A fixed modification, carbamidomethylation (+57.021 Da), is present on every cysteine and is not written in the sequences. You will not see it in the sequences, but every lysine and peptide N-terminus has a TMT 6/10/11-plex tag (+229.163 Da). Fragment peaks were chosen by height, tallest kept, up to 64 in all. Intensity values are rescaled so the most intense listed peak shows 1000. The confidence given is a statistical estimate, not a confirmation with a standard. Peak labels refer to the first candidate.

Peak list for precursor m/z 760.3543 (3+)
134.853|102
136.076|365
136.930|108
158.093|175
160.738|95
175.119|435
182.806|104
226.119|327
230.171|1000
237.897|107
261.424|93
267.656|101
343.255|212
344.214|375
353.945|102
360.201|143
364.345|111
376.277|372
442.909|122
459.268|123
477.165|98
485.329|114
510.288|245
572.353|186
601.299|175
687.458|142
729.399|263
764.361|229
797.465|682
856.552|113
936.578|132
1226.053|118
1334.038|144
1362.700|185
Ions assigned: 175.119 (y1), 360.201 (y3), 459.268 (y4), 572.353 (y5), 797.465 (y7), 344.214 (b1), 601.299 (b3), 764.361 (b4), 158.093 (y1-NH3), 136.076 (imm. Y), 230.171 (cleaved tag)
Call: NPCYVDDNCDPQIVANR (prob. 99%)
Modifications: only the fixed ones
Chemical formula: C91[13C]4H148N27[15N]O33S2
Calculated mass: 2278.0310 Da
Precursor error: +4.4 ppm
Backbone bonds with an ion: 8 of 16
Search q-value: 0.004

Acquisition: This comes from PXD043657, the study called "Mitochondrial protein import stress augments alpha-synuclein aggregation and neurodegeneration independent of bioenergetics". Sample species: Mus musculus. Enzyme used for proteolysis: trypsin. Spectrometer: Orbitrap Fusion Lumos.